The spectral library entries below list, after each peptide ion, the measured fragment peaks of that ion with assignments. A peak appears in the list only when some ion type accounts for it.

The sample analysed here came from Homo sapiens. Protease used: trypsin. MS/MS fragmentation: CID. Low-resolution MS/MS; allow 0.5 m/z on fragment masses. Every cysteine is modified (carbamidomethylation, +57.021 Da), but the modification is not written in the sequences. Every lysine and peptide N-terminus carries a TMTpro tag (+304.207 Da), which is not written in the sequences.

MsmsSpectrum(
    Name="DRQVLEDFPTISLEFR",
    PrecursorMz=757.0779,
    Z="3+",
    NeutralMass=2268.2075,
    peak_mz=[322.34, 451.46, 459.02, 481.99, 580.94, 651.66, 654.40, 744.46, 786.58, 853.75, 865.53, 925.82, 962.71, 974.72, 1109.82, 1110.92, 1160.81],
    y=[16, 11, 8, 6, 100, 7, 19, 9, 7, 10, 8, 12, 16, 49, 38, 10, 7],
    ion=["y2", "y3", "b5++", "y8++", "b7++", "y5", "b8++", "b10-H2O++", "b4-NH3", "b12++", "y7", "y15++", "y8", "b14++", "y9", "y9 13C", "b7"]
)
Estimated confidence: very strong

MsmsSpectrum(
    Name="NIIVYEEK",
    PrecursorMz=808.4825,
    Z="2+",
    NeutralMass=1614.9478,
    peak_mz=[419.40, 451.43, 504.46, 532.46, 533.57, 580.51, 617.59, 645.54, 692.53, 709.57, 744.64, 745.50, 799.86, 872.72, 873.67, 907.78, 908.87, 971.71, 972.63, 1036.87, 1037.71, 1084.86, 1085.85, 1165.94, 1197.99],
    y=[45, 41, 19, 60, 5, 39, 10, 100, 6, 40, 94, 11, 42, 97, 10, 31, 6, 86, 9, 37, 5, 66, 5, 33, 26],
    ion=["b1", "y1", "a2", "b2", "b2 13C", "y2", "a3", "b3", "y3-NH3", "y3", "b4", "b4 13C", "p-H2O++", "y4", "y4 13C", "b5", "b5 13C", "y5", "y5 13C", "b6", "b6 13C", "y6", "y6 13C", "b7", "y7"]
)
Estimated confidence: very strong

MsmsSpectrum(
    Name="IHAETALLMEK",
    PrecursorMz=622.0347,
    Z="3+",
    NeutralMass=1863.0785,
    peak_mz=[451.46, 452.40, 455.56, 464.40, 521.02, 577.59, 580.48, 643.20, 707.61, 711.53, 712.55, 824.72, 825.83],
    y=[36, 6, 9, 16, 74, 100, 28, 30, 54, 29, 3, 16, 4],
    ion=["y1", "y1 13C", "b6-H2O++", "b6++", "b7++", "b8++", "y2", "b9++", "b10++", "y3", "y3 13C", "y4", "y4 13C"]
)
Estimated confidence: very strong